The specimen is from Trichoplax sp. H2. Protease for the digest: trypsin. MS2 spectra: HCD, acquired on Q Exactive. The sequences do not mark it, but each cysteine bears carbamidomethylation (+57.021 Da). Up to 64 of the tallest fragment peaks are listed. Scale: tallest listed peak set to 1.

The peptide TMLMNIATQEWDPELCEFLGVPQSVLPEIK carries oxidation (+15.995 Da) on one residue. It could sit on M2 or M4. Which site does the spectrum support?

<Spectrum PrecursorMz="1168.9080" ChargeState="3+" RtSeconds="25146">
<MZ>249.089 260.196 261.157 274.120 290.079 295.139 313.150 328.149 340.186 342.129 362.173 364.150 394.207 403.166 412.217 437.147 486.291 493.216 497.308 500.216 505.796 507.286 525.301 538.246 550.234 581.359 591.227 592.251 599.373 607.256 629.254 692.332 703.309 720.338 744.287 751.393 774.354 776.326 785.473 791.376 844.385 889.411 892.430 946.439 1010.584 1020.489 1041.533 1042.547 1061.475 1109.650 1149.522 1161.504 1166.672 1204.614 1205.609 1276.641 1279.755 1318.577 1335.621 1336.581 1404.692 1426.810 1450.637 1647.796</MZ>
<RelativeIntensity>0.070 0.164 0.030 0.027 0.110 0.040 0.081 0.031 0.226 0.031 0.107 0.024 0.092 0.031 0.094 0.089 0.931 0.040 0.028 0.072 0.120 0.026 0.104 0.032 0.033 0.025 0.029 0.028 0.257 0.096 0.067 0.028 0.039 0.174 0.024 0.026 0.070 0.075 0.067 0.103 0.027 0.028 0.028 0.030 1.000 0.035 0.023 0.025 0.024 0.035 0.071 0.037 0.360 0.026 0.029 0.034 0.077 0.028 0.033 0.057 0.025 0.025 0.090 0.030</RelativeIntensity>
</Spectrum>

Localization to M2 is in line with b2 at 249.089 and b3 at 362.173; localization to M4 is not. The site of modification is M2; the peptide is TM(+15.99)LMNIATQEWDPELCEFLGVPQSVLPEIK.

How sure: very strong
Assigned peaks:
249.089,b2
260.196,y2
261.157,internal-FL
274.120,internal-LC
290.079,internal-CE
295.139,internal-PQS-H2O
313.150,internal-PQS
340.186,internal-PEL
342.129,internal-DPE
362.173,b3
412.217,internal-VPQS
437.147,internal-CEF
486.291,y4
493.216,b4
500.216,internal-PELC
505.796,y9(2+)
525.301,internal-PQSVL
550.234,internal-LCEF
581.359,y5-H2O
599.373,y5
607.256,b5
629.254,internal-PELCE
703.309,b6-NH3
720.338,b6
774.354,b7-NH3
776.326,internal-PELCEF
785.473,y7
791.376,b7
892.430,b8
1010.584,y9
1020.489,b9
1109.650,y10
1149.522,b10
1166.672,y11
1279.755,y12
1318.577,b11-NH3
1450.637,b12